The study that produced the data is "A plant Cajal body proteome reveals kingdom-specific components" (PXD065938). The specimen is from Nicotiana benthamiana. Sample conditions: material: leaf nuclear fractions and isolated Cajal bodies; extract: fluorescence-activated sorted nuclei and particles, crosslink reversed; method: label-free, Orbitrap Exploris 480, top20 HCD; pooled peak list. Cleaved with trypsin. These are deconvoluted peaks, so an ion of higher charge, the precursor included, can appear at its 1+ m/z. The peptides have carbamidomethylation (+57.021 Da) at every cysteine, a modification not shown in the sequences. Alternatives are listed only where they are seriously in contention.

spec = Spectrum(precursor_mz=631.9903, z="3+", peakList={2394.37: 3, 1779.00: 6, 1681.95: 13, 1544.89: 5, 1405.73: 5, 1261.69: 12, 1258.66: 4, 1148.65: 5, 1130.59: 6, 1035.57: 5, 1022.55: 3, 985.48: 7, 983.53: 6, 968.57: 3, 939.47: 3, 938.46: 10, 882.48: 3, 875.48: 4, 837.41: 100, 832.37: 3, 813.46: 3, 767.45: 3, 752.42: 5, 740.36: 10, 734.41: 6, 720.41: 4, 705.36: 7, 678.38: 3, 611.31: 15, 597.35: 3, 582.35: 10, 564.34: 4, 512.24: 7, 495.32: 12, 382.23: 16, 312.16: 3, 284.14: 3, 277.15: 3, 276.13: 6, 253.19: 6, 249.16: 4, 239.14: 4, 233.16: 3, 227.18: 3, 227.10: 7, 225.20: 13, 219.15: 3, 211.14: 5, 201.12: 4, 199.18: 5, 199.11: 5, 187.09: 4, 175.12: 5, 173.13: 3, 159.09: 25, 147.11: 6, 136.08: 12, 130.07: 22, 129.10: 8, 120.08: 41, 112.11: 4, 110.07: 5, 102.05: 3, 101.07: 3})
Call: (+26)-LLELSSTWTPEVSSYR [high, 85%]
Calculated monoisotopic mass: 1892.9520 Da
Backbone bonds with an ion: 10 of 15
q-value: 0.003
Order not fixed by the main ion series: L1-L2, S6-W8, S13-Y15
Interpreted peaks:
102.05 imm(E)
112.11 a_1
136.08 imm(Y)
159.09 imm(W)
173.13 int(LS-28)
175.12 y_1
199.11 int(TP)
201.12 int(LS)
225.20 a_2
227.10 int(PE)
253.19 b_2
382.23 b_3
495.32 b_4
512.24 y_4
564.34 b_5-18
582.35 b_5
611.31 y_5
740.36 y_6
752.42 b_7-18
837.41 y_7
938.46 y_8